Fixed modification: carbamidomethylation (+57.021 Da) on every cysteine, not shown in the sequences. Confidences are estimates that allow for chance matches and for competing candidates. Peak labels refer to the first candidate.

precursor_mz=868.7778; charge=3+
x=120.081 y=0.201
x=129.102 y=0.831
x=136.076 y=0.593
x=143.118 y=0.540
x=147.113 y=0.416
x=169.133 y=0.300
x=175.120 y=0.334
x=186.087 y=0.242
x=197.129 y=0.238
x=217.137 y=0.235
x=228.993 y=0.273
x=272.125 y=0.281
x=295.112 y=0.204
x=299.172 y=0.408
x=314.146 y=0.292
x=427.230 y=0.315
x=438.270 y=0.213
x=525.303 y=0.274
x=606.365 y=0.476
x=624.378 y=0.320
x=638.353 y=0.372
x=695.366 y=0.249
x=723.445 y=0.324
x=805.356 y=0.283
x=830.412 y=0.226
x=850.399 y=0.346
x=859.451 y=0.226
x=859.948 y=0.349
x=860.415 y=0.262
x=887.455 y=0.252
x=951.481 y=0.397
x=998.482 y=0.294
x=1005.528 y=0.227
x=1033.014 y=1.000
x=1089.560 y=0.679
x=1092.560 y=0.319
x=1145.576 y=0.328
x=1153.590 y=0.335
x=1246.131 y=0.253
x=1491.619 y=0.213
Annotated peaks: 147.11 y1 +K; 998.48 y8; 830.41 y13^2+; 951.48 y15^2+ +EL; 1033.01 y16^2+ +Y; 1089.56 y17^2+ +I; 1153.59 y18^2+ +Q; 1246.13 y20^2+ +GQ; 299.17 b3 +IGQ; 427.23 b4 +Q; 129.10 y1-H2O; 143.12 a2; 314.15 int(GQQ); 136.08 immonium Y
Shortlist: {"IGQQIYELYK(+14.02)DQITTDYEKNK": "doubtful", "IGQQIYELYKD(+14.02)QITTDYEKNK": "doubtful"}
The fragments leave the site open.
Neutral mass: 2603.312 Da

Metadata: Experimental condition: organism: Metallosphaera javensis; material: whole cells; treatment: none (host monoculture). Protease: trypsin. The instrument was Orbitrap Exploris 480, and the fragmentation method was HCD.